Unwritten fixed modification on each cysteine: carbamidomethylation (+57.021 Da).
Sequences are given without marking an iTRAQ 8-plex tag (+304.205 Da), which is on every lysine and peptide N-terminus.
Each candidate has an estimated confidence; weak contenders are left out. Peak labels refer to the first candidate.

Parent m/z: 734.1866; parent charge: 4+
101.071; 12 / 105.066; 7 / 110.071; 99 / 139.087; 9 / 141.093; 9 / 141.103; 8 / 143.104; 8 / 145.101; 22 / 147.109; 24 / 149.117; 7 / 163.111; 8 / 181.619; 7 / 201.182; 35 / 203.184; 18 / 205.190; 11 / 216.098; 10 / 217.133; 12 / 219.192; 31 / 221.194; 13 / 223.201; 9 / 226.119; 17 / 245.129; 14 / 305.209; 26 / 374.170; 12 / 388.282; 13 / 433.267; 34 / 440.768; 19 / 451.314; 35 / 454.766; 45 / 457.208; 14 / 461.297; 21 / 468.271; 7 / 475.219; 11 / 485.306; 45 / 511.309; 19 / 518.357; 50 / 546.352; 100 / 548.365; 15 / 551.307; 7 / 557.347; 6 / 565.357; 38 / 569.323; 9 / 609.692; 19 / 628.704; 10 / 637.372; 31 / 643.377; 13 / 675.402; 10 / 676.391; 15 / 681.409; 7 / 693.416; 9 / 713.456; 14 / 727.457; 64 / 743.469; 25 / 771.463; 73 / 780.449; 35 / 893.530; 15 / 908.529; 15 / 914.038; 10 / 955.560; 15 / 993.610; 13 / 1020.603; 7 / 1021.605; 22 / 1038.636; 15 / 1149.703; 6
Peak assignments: none made
Candidate: unknown

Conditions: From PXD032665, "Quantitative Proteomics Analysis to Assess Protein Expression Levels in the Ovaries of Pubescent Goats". The specimen is from Capra hircus. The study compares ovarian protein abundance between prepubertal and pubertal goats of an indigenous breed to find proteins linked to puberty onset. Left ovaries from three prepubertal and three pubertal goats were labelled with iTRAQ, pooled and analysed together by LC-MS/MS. Sample details: strain: Anhui white goat; material: ovary; itraq mix: prepubertal and pubertal ovaries. enzyme=trypsin. Tandem mass spectra were obtained on Q Exactive HF.